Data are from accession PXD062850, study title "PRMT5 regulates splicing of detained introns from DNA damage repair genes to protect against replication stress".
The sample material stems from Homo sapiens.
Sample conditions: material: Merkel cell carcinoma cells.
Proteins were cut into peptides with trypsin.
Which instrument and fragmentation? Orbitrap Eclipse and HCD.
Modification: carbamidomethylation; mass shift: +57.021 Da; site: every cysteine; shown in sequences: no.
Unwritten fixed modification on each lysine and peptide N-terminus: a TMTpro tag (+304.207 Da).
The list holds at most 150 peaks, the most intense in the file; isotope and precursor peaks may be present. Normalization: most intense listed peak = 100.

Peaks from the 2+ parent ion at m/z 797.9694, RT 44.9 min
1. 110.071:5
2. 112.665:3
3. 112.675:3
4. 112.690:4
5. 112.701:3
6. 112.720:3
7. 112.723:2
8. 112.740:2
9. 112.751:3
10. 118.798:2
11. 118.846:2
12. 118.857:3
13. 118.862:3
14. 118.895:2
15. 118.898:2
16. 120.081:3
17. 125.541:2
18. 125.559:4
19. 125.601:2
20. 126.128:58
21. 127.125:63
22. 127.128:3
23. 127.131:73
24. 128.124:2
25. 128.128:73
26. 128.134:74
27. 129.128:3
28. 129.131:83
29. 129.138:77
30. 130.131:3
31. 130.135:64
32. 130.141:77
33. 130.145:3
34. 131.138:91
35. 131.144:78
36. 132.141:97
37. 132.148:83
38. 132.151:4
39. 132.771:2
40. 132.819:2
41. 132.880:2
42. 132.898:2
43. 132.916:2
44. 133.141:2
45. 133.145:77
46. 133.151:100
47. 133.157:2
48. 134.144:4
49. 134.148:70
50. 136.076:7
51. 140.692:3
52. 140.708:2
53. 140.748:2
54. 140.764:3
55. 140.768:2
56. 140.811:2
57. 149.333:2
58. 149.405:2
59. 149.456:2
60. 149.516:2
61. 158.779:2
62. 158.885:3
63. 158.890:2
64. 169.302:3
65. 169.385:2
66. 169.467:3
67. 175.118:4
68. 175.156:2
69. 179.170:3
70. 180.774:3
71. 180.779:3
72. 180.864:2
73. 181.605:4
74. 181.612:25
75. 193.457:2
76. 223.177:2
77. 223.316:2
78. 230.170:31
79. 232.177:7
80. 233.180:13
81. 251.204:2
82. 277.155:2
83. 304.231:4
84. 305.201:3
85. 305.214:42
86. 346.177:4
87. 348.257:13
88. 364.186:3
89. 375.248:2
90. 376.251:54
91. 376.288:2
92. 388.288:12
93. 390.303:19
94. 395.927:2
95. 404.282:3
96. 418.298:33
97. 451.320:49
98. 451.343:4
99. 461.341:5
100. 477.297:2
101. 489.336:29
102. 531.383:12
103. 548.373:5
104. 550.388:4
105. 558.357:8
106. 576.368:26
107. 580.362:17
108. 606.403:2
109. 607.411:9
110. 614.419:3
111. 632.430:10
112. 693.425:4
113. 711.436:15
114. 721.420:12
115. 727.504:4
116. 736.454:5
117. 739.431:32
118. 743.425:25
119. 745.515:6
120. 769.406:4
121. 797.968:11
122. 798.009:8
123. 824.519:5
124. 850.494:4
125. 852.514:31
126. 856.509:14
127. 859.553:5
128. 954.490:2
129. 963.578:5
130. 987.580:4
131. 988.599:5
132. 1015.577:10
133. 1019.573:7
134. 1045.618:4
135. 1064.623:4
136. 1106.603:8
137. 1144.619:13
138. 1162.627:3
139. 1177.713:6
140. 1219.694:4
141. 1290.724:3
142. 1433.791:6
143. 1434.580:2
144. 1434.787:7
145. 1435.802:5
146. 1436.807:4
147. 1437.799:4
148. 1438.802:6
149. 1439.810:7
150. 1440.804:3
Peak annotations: reporter ion (126.128), reporter ion (127.125), reporter ion (127.128), reporter ion (127.131), reporter ion (128.124), reporter ion (128.128), reporter ion (128.134), reporter ion (129.128), reporter ion (129.131), reporter ion (129.138), reporter ion (130.131), reporter ion (130.135), reporter ion (130.141), reporter ion (130.145), reporter ion (131.138), reporter ion (131.144), reporter ion (132.141), reporter ion (132.148), reporter ion (132.151), reporter ion (133.141), reporter ion (133.145), reporter ion (133.151), reporter ion (133.157), reporter ion (134.144), reporter ion (134.148), imm. Y (136.076), internal YL (277.155), intact tag (305.214), internal LSY-H2O (346.177), a1 (348.257), internal LSY (364.186), b1 (376.251), y1 (451.320), a2 (461.341), b2 (489.336), a3 (548.373), b3-H2O (558.357), b3 (576.368), y2 (580.362), a4 (711.436), b4-H2O (721.420), b4 (739.431), y3 (743.425), prec++ (797.968), a5 (824.519), b5 (852.514), y4 (856.509), a6 (987.580), b6 (1015.577), y5 (1019.573), y6 (1106.603), b7 (1144.619), y7 (1219.694)
Leading candidate: ALSYLYEK [very strong, 99%]
Modified residues: only the fixed ones | Elemental formula: C63[13C]14H121N11[15N]4O20 | Theoretical neutral mass: 1593.9263 Da | Precursor error: -1.3 ppm | Share of listed intensity explained: 79% | Organism: Homo sapiens